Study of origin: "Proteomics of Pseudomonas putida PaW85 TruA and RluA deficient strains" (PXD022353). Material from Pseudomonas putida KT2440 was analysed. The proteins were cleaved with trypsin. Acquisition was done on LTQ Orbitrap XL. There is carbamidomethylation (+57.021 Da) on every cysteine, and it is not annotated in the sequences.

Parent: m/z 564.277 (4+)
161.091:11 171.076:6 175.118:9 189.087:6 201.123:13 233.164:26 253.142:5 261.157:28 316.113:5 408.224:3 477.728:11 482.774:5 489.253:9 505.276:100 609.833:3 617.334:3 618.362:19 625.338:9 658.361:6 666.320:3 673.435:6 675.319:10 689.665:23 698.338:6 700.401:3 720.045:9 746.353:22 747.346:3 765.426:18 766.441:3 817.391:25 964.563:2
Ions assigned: a2 (161.09); b2-H2O (171.08); y1 (175.12); b2 (189.09); internal AED (316.11); y9++ (477.73); y4 (489.25); y6 (675.32); y14++ (698.34); y7 (746.35); y8 (817.39)
Shortlist:
#1 STAEDINKALDAAHAAADAWGR	90%
Mods: none
Calculated mass: 2253.0774 Da
Matched intensity: 29%
Bonds covered: 8 of 21
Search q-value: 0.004
Protein: Aldehyde dehydrogenase (B8W72_06270, A0A1Y3LJ97)
Protein positions: 53-74
Organism: Pseudomonas putida